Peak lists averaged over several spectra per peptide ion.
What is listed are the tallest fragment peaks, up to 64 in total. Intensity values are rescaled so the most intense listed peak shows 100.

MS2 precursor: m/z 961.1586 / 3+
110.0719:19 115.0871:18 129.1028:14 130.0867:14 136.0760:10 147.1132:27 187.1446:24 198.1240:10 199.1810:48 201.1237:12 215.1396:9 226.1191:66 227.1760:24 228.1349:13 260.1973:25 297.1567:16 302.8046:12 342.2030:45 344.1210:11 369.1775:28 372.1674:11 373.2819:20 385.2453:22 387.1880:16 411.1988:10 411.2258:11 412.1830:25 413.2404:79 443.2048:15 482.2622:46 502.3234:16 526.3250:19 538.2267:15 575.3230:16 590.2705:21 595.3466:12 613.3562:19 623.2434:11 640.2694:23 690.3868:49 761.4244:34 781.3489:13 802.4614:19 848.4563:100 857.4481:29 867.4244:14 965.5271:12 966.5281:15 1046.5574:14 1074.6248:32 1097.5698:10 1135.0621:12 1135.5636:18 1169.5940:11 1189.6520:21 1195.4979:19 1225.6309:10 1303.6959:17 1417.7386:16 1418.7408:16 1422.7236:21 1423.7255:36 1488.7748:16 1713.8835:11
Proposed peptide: IIDALSPQGEGSPQANNDLLSAGMELLK - firm
PTMs: none | Molecular formula: C123H205N33O44S | Theoretical neutral mass: 2880.4539 Da | Residues whose order the peaks leave open: P7-S12, P13-Q14, G23-M24
Peak labels:
- y1-H2O, 129.1028
- y1-NH3, 130.0867
- y1, 147.1132
- y3++, 187.1446
- PQ-CO internal, 198.1240
- a2, 199.1810
- LS internal, 201.1237
- PQ internal, 226.1191
- b2, 227.1760
- y2, 260.1973
- PQA internal, 297.1567
- b3, 342.2030
- NND internal, 344.1210
- y3, 373.2819
- a4, 385.2453
- DALS internal, 387.1880
- PQAN internal, 411.1988
- PQGE internal, 412.1830
- b4, 413.2404
- y4, 502.3234
- b5, 526.3250
- b6, 613.3562
- PQANND internal, 640.2694
- y6, 690.3868
- y7, 761.4244
- y8, 848.4563
- y16++, 857.4481
- y10, 1074.6248
- y22++, 1135.0621
- y22++ M+1, 1135.5636
- y11, 1189.6520
- y12, 1303.6959
- y13, 1417.7386
- y13 M+1, 1418.7408
- y14, 1488.7748
- y16, 1713.8835

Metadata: Species sampled: Escherichia coli. The spectra were recorded with HCD fragmentation.